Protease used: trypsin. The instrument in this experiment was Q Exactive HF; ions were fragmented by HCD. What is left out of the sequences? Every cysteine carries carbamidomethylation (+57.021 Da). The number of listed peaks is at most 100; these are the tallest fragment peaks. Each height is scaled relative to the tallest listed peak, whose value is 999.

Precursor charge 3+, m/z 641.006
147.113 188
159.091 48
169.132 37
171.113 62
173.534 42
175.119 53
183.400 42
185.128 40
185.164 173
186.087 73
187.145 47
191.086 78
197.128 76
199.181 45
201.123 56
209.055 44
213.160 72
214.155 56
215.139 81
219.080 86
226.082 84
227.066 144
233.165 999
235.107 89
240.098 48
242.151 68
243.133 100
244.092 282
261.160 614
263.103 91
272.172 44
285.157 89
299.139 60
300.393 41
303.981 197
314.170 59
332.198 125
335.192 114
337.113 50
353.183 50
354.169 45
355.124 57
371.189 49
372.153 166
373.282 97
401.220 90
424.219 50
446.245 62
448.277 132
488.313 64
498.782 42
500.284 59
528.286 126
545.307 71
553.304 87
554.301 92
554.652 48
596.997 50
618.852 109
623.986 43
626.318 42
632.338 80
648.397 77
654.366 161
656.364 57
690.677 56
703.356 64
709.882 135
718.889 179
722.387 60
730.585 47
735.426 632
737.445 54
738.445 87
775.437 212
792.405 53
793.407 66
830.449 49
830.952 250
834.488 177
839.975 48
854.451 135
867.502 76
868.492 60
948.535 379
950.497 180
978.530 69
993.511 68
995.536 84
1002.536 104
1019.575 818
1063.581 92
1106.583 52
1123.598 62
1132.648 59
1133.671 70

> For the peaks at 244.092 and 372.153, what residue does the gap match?
The gap comes to 128.061. The residue that fits is glutamine (Q), residue mass 128.059.

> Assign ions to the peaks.
b2 (244.09) | y14-NH3++ (830.95) | y13++ (775.44) | y1 (147.11) | y12++ (718.89) | b3 (372.15) | y11++ (654.37) | b2-NH3 (227.07) | y12-H2O++ (709.88) | y10++ (618.85) | y3 (373.28) | y9-H2O++ (553.30) | y6 (738.45) | b2-H2O (226.08) | y8 (995.54) | y7 (867.50) | y8-NH3 (978.53) | y4 (488.31) | y9 (1123.60) | int. LEA (314.17) | b3-NH3 (355.12) | y9-NH3 (1106.58) | y14-H2O++ (830.45) | y3++ (187.15)

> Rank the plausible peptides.
1. DQQLEALQQEHLDLLK 99%
Another precursor seems to contribute: FLANVSTVLTSK [z=2] - b2 (261.16) | b3 (332.20) | y3 (335.19) | y4 (448.28) | b5 (545.31) | b6 (632.34) | y6 (648.40) | y7 (735.43) | y8 (834.49) | y9 (948.54) | y10 (1019.58)